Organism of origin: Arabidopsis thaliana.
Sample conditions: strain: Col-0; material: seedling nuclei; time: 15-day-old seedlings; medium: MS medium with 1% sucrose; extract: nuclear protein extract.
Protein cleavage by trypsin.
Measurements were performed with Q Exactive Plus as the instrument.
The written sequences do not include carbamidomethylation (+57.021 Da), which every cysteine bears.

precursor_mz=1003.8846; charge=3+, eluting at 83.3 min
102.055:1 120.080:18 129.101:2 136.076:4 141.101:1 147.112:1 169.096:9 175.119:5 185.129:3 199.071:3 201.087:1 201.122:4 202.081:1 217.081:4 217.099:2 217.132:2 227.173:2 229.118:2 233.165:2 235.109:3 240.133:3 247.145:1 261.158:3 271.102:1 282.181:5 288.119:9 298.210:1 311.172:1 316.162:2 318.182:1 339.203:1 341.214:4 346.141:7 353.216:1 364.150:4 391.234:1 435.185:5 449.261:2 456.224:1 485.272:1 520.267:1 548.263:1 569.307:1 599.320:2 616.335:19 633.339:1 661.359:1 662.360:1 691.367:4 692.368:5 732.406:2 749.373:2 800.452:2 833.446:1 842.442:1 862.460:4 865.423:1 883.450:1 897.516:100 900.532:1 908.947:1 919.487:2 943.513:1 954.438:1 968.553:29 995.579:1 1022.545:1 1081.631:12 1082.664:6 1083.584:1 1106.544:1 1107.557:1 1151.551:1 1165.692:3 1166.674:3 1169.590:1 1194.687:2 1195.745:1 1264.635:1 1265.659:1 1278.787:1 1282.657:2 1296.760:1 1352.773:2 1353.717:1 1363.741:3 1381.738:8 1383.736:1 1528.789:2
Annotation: 175.12 = y1, 616.34 = y6, 800.45 = y8, 897.52 = y9, 449.26 = y9^2+, 968.55 = y10, 1081.63 = y11, 261.16 = b2, 318.18 = b3, 692.37 = b7, 749.37 = b8, 862.46 = b9, 919.49 = b10, 1169.59 = b12, 1282.66 = b13, 1381.74 = b14, 1528.79 = b15, 316.16 = y3-17, 599.32 = y6-17, 732.41 = y15-18^2+, 1151.55 = b12-18, 1264.64 = b13-18, 1363.74 = b14-18, 233.17 = a2, 141.10 = internal AP-28, 169.10 = internal AP, 185.13 = internal AL, 199.07 = internal SE-18, 201.09 = internal EA, 201.12 = internal SL, 217.08 = internal SE, 217.10 = internal FS-18, 227.17 = internal LL, 235.11 = internal FS, 240.13 = internal APA, 247.15 = internal VF, 282.18 = internal LAP, 288.12 = internal SEA, 298.21 = internal ALL, 346.14 = internal FSE-18, 353.22 = internal LAPA, 364.15 = internal FSE, 435.19 = internal FSEA, 102.06 = E immonium, 120.08 = F immonium, 136.08 = Y immonium
Candidate: LFGSSSLGLGYSLVFSEALLAPAIPSVSAR
Estimated confidence: very strong
Competing matches: n/a
Formula: C139H221N33O41 | Monoisotopic mass: 3008.6223 Da | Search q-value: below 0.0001 | Protein: Dicarboxylate transporter 1, chloroplastic (DIT1, Q9LXV3) | Neutral mass: 3008.632 Da